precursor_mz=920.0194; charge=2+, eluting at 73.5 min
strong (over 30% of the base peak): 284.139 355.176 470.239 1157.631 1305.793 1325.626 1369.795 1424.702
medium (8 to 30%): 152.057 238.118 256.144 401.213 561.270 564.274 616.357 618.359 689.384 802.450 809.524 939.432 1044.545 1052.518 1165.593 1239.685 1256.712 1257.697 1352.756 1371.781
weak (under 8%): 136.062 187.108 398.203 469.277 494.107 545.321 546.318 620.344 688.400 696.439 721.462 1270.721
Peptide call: ATQM(ox)LKLQNLVIPWAP
Assignment confidence: probable
Not ruled out: nothing close
Modified residues: oxidation on M4; Elemental formula: C85H139N21O22S; Error: +6.4 ppm; Explained intensity: 50%; Bond coverage: 7 of 15; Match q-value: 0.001
Fragment ions: y2 at 187.11, y3-H2O at 355.18, internal-LQNL at 469.28, y4 at 470.24, b5 at 561.27, b11-NH3(2+) at 620.34, b7 at 802.45, b9 at 1044.55, b10 at 1157.63, b11-NH3 at 1239.69, b11 at 1256.71, b12-CH4SO at 1305.79, b12-NH3 at 1352.76, b12 at 1369.80

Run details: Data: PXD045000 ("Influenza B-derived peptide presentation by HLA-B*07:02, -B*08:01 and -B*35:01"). The sample derives from Homo sapiens. Sample details: strain: C1R.B*35:01; material: B-lymphoblastoid cells; genotype: transfected with HLA-B*35:01; treatment: uninfected; extract: HLA class I peptides immunopurified with W6/32 antibody; fraction: pool 4. No protease was used to prepare these peptides. Spectra were acquired on Q Exactive.